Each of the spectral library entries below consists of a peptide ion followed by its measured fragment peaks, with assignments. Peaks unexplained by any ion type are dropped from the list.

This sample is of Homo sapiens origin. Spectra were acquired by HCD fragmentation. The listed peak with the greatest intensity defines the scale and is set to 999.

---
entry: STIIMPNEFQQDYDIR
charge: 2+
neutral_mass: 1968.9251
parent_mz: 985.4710
mz: [158.093,171.077,175.119,187.144,189.087,199.181,212.103,215.139,217.137,227.175,244.094,245.130,271.179,284.161,288.203,302.171,341.145,387.260,403.231,415.256,472.189,566.294,681.319,937.443,1084.507,1424.644,1555.701]
rel_int: [33,53,187,32,112,69,98,71,45,49,48,35,33,999,812,428,111,95,44,122,34,181,51,49,122,253,38]
ann: ["y1-NH3","b2-H2O","y1","TI-CO internal","b2","II-CO internal","PN internal","TI internal","IM-CO internal","II internal","NE internal","IM internal","y2-NH3","b3-H2O","y2","b3","PNE internal","a4","y3","b4","MPNE internal","y4","y5","y7","y8","y11","y12"]
Probability: 0.99

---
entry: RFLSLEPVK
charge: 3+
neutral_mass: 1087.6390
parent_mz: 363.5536
mz: [120.081,129.102,130.086,147.113,169.133,172.120,173.128,197.129,201.122,246.180,276.180,304.176,343.234,389.265,417.259,454.267,472.274,476.298,486.281,504.293,585.361,589.381,599.361,617.378,672.391]
rel_int: [363,474,267,622,515,86,199,332,92,280,219,381,999,278,462,524,224,210,488,904,66,553,84,582,89]
ann: ["F immonium","y1-H2O","y1-NH3","y1","PV-CO internal","y3 2+","LS-CO internal","PV internal","LS internal","y2","a2","b2","y3","a3","b3","y4-H2O","y4","a4","b4-H2O","b4","y5","a5","b5-H2O","b5","y6"]
Probability: 0.99

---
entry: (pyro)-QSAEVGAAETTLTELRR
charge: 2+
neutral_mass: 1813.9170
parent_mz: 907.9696
mz: [102.055,112.087,175.119,201.087,270.108,371.156,399.151,444.304,470.225,480.209,495.289,498.219,555.241,559.812,595.330,626.278,630.848,657.367,659.360,708.893,770.451,871.500,898.961,899.464,972.544,989.574,1101.589,1118.609,1172.627,1189.656,1243.670,1300.686,1317.710]
rel_int: [289,186,792,579,217,247,999,275,140,186,398,324,481,99,121,352,113,179,356,655,139,145,435,594,210,133,234,124,288,124,158,496,204]
ann: ["E immonium","R-NH3 immonium","y1","AE internal","b3","a4","b4","y3","a5","b5-H2O","y8 2+","b5","b6","y9 2+","y10 2+","b7","y11 2+","y5-NH3","y12 2+","y13 2+","y6-NH3","y7-NH3","p-H2O 2+","p-H2O 2+ 13C","y8-NH3","y8","y9-NH3","y9","y10-NH3","y10","y11-NH3","y12-NH3","y12"]
Probability: 0.99

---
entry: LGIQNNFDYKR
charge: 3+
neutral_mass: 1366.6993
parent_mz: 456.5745
mz: [120.081,136.076,143.118,158.093,171.113,175.119,233.643,242.150,243.110,303.214,449.252,466.278,533.759,534.254,563.296,581.306,728.375,825.391,842.417,939.433,956.460,1067.493,1084.517]
rel_int: [709,360,788,88,322,925,158,118,110,269,83,999,429,814,108,699,377,97,304,197,452,161,108]
ann: ["F immonium","Y immonium","a2","y1-NH3","b2","y1","y3 2+","IQ internal","QN internal","y2","y3-NH3","y3","y8-H2O 2+","y8-NH3 2+","y4-H2O","y4","y5","y6-NH3","y6","y7-NH3","y7","y8-NH3","y8"]
Probability: 0.99

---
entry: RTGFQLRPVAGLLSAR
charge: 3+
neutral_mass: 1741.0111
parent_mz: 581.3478
mz: [112.088,120.082,157.109,158.093,169.134,175.120,197.129,421.737,430.251,462.248,575.346,575.673,590.308,592.343,616.381,648.884,675.396,687.419,703.388,705.428,739.938,742.942,748.944,793.466,883.540]
rel_int: [126,220,147,219,182,604,116,114,444,203,230,724,410,209,270,352,149,473,272,202,155,232,184,478,999]
ann: ["R-NH3 immonium","F immonium","y1-H2O","b3 2+","PV-CO internal","y1","PV internal","b7-NH3 2+","b7 2+","b4","p-H2O 3+","p-NH3 3+","b5","b11 2+","y6","b12 2+","a6","y7","b6","b13 2+","b14-H2O 2+","y14 2+","b14 2+","y15 2+","y9"]
Probability: 0.99

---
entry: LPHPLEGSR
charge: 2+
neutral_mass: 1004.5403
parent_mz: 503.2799
mz: [110.072,112.088,158.093,175.120,183.150,193.134,207.125,211.145,235.120,319.174,329.681,330.193,340.188,348.204,389.205,398.211,430.206,446.737,448.217,561.301,640.344,641.331,658.354,777.403,795.414,892.466]
rel_int: [306,12,18,41,87,13,25,56,278,136,124,209,24,88,375,135,17,21,132,148,35,38,999,16,129,32]
ann: ["H immonium","R-NH3 immonium","y1-NH3","y1","a2","b2-H2O","PH-CO internal","b2","PH internal","y3","y6 2+","b3-H2O","PLE internal","b3","y7-H2O 2+","y7 2+","y4-H2O","y8 2+","y4","y5","y6-H2O","y6-NH3","y6","y7-H2O","y7","y8"]
Probability: 0.99